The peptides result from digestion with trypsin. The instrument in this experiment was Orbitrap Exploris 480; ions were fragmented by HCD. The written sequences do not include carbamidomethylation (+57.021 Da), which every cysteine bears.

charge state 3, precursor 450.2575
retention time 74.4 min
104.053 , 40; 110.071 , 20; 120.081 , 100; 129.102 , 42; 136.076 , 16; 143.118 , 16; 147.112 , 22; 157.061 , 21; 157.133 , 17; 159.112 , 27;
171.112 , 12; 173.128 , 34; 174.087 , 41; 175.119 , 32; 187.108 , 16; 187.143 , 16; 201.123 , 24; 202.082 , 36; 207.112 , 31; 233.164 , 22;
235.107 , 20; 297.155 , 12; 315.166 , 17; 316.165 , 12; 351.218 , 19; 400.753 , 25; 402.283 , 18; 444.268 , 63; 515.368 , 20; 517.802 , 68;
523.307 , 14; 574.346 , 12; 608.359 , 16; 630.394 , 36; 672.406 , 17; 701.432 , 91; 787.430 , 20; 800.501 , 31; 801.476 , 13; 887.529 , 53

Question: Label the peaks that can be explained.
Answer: 175.119 (y1) | 402.283 (y3) | 515.368 (y4) | 630.394 (y5) | 701.432 (y6) | 351.218 (y6^2+) | 800.501 (y7) | 400.753 (y7^2+) | 887.529 (y8) | 444.268 (y8^2+) | 517.802 (y9^2+) | 574.346 (y10^2+) | 202.082 (b2) | 315.166 (b3) | 297.155 (b3-H2O) | 174.087 (a2) | 143.118 (internal VA-CO) | 159.112 (internal SV-CO) | 171.112 (internal VA) | 173.128 (internal SL-CO) | 187.108 (internal SV) | 201.123 (internal SL) | 207.112 (internal FS-CO) | 235.107 (internal FS) | 120.081 (imm F)

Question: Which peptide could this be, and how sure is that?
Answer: NSLFSVADIVKR
Chance of being right: 0.99